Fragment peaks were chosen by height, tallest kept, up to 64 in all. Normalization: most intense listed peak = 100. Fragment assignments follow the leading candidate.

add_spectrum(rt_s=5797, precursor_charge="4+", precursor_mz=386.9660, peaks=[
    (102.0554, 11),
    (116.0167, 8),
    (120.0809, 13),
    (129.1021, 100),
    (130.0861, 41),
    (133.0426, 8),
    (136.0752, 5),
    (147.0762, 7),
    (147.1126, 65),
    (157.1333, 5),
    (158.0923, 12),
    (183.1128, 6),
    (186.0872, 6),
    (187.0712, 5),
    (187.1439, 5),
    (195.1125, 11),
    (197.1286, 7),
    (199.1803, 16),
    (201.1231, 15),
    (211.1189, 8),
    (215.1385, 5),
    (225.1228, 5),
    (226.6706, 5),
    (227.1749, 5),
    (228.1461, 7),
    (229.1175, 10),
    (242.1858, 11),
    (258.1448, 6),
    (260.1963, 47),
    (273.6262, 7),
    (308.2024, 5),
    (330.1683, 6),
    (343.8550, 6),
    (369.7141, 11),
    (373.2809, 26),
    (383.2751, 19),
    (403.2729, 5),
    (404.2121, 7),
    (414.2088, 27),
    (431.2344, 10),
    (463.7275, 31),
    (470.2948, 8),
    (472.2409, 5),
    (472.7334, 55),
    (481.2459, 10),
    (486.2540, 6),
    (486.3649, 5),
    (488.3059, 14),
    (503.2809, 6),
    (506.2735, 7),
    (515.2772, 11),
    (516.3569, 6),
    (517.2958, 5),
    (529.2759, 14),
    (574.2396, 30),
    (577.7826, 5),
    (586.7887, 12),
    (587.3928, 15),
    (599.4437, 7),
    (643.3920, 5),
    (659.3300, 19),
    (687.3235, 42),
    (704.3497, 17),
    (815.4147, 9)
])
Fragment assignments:
m/z 129.1021: y1-H2O+
m/z 147.1126: y1+
m/z 472.7334: b8++
m/z 260.1963: y2+
m/z 687.3235: b6+
m/z 130.0861: y1-NH3+
m/z 463.7275: b8-H2O++
m/z 574.2396: b5+
m/z 414.2088: b4+
m/z 373.2809: y3+
m/z 659.3300: a6+
m/z 199.1803: internal LL-CO
m/z 201.1231: internal ID-CO
m/z 488.3059: y4+
m/z 529.2759: b9++
m/z 586.7887: b10++
m/z 102.0554: imm. E
m/z 242.1858: y2-H2O+
m/z 229.1175: internal ID
m/z 815.4147: b7+
m/z 211.1189: b2-NH3+
m/z 133.0426: imm. C(cam)
m/z 470.2948: y4-H2O+
m/z 228.1461: b2+
m/z 258.1448: internal KE
m/z 486.2540: internal KEID
m/z 577.7826: b10-H2O++
m/z 187.1439: y3++
m/z 227.1749: internal LL
m/z 187.0712: internal AD
Putative peptide: ARADC[Carbamidomethyl]IKEIDLLK, probability 0.99
Modified residues: carbamidomethylation on C5
Monoisotopic mass: 1543.8392 Da
Error: -2.8 ppm
Share of listed intensity explained: 71%
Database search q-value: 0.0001
Organism: Homo sapiens
Measured neutral mass: 1543.835 Da

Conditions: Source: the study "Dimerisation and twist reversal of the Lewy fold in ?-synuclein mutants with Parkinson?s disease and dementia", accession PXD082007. The sample analysed here came from Homo sapiens. Sample conditions: material: brain; extract: sarkosyl-insoluble fraction; method: label-free LC-MS/MS, Q Exactive Plus. Proteolysis was carried out with trypsin. How were the ions fragmented? By HCD.